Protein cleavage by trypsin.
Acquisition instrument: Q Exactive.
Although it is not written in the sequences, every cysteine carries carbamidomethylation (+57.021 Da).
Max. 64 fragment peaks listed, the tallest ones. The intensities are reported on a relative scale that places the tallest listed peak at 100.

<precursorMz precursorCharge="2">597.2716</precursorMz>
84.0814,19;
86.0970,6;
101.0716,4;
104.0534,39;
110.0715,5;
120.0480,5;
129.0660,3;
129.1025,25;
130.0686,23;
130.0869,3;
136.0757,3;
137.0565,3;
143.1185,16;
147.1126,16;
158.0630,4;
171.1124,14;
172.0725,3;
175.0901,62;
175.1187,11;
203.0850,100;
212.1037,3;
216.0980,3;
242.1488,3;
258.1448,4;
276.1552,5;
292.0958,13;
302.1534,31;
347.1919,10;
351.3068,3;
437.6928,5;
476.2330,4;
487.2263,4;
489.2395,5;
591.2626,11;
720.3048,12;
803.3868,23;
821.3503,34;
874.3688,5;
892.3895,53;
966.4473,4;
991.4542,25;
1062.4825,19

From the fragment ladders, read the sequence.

The precursor sits at m/z 597.2716 with charge 2+, so the neutral mass is 1192.529 Da.

y-ion ladder, read starting at the C-terminus, from H2O plus a proton (19.018):
y1 147.1126: +128.0948 = K
y2 276.1552: +129.0426 = E
y3 347.1919: +71.0367 = A
y4 476.2330: +129.0411 = E
y5 591.2626: +115.0296 = D
y6 720.3048: +129.0422 = E
y7 821.3503: +101.0455 = T
y8 892.3895: +71.0392 = A
y9 991.4542: +99.0647 = V
Step from the final y ion to the whole peptide (MH+): 202.08 = a gap consistent with A + M, or T + T

b ladder from the N-terminus, baseline proton = 1.007:
b2 203.0850: +202.0777 = a gap consistent with A + M, or D + S, or T + T
b3 302.1534: +99.0684 = V

Result: <gap 202.0777>VATEDEAEK, incomplete where a mass is shown.

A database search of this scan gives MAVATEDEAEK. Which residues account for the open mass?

202.0777: MA, 202.078 by calculation
Total: 1192.528 Da calculated, 1192.529 Da from the precursor.

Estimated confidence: very high, 99%
Interpreted peaks: y1 at 147.1126 | y2 at 276.1552 | y3 at 347.1919 | y4 at 476.2330 | y5 at 591.2626 | y6 at 720.3048 | y7 at 821.3503 | y8 at 892.3895 | y9 at 991.4542 | b2 at 203.0850 | b3 at 302.1534 | y1-H2O at 129.1025 | y1-NH3 at 130.0869 | y2-H2O at 258.1448 | y8-H2O 2+ at 437.6928 | y9-H2O 2+ at 487.2263 | a2 at 175.0901 | internal AV-CO at 143.1185 | internal AV at 171.1124 | internal AVA at 242.1488 | immonium K-NH3 at 84.0814 | immonium M at 104.0534